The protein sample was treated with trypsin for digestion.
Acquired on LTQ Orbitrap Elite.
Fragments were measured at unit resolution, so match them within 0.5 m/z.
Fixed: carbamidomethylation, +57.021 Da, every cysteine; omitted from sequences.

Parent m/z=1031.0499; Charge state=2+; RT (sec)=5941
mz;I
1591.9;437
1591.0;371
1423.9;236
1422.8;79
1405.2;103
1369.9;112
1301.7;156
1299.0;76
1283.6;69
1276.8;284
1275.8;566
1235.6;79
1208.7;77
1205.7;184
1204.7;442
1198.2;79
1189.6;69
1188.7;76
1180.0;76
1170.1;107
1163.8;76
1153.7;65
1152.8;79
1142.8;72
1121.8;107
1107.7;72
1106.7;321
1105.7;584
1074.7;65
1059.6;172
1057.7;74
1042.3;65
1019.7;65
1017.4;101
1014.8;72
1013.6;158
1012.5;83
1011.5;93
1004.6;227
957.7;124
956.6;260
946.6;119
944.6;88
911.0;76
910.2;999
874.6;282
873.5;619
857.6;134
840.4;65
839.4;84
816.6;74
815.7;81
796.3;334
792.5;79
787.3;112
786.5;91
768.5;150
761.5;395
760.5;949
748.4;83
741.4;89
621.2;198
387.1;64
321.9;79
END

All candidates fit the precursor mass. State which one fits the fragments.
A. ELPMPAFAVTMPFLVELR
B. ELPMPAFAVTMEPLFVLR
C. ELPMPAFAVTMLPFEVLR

C

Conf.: secure
Assignments:
y6	760.5
y6 iso1	761.5
b7-H2O	768.5
b7	786.5
y14^2+	796.3
b8-H2O	839.4
b8	857.6
y7	873.5
y7 iso1	874.6
y16^2+	910.2
b9	956.6
b9 iso1	957.7
y8	1004.6
b10	1057.7
y9	1105.7
y9 iso1	1106.7
b11	1188.7
b11 iso1	1189.6
y10	1204.7
y10 iso1	1205.7
y11	1275.8
y11 iso1	1276.8
b12-H2O	1283.6
b12	1301.7
y12	1422.8
y14	1591.0
y14 iso1	1591.9